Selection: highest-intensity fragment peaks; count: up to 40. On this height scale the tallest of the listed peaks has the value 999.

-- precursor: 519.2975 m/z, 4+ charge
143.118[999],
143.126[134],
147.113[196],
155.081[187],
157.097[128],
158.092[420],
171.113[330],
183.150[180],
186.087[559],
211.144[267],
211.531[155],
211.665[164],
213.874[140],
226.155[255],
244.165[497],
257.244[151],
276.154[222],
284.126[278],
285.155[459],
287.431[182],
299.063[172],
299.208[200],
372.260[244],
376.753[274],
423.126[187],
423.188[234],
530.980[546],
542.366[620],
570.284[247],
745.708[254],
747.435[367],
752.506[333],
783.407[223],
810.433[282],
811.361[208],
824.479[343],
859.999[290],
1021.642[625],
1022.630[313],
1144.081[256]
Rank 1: AVNAAGPGEASKPTAPIVAKPK - 0.99
PTMs: none
Formula: C92H156N26O28
Monoisotopic mass: 2073.1582 Da
Mass error: +1.3 ppm
Matched intensity: 72%
Bonds covered: 12 of 21
Protein: LOW QUALITY PROTEIN: twitchin-like (LOC103512392, A0A3Q0IZK0)
Position in protein: 5766-5787
Residues whose order the peaks leave open: A1-V2, G8-K12, P13-A15, P16-I17, V18-A19
Assigned peaks:
- 147.113: y1 +K
- 244.165: y2 +P
- 372.260: y3 +K
- 542.366: y5 +VA
- 752.506: y7 +PI
- 376.753: y7^2+
- 1021.642: y10 +PTA
- 747.435: y15^2+
- 530.980: y16^3+ +P
- 824.479: y17^2+ +G
- 859.999: y18^2+ +A
- 171.113: b2 +AV
- 285.155: b3 +N
- 226.155: y2-H2O
- 143.118: a2
- 155.081: int. GP
- 158.092: int. NA-CO
- 183.150: int. PI-CO
- 186.087: int. NA
- 211.144: int. PI
- 284.126: int. PGE
- 299.208: int. VAK
- 570.284: int. PGEASK

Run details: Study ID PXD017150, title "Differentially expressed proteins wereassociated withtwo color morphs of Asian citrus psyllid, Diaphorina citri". Sample species: Diaphorina citri. For digestion, trypsin was used. Which instrument? Q Exactive.